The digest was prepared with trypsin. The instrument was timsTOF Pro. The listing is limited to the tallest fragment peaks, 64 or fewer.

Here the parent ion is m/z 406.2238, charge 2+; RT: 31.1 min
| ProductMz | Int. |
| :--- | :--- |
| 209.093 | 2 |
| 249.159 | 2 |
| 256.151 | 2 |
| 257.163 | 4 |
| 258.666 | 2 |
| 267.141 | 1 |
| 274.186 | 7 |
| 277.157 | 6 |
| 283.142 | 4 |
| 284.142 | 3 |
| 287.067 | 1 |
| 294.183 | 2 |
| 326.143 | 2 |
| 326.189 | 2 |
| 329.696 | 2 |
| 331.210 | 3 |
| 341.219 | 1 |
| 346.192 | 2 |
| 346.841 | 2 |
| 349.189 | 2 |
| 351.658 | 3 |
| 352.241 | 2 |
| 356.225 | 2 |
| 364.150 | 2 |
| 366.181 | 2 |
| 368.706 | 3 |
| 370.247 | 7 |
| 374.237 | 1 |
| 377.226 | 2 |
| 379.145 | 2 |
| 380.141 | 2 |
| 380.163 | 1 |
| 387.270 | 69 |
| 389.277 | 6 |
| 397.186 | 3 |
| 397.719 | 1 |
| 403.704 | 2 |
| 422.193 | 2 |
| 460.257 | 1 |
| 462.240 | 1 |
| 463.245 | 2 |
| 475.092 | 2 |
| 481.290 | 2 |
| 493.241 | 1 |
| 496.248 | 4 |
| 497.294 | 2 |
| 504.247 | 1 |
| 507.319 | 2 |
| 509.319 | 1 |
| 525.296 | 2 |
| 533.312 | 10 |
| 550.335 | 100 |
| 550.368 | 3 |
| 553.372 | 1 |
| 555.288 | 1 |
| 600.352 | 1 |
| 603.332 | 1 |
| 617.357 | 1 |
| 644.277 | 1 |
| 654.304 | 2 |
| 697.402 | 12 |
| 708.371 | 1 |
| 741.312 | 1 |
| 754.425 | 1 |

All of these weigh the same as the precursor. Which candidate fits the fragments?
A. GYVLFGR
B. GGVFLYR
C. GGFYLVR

Answer: C
Ion types: b and y; matched: 1 for A, 2 for B and 5 for C.

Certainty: 90%
Peaks accounted for:
y2-NH3 257.16
y2 274.19
y3-NH3 370.25
y3 387.27
y4-NH3 533.31
y4 550.34
y5 697.40
y6 754.43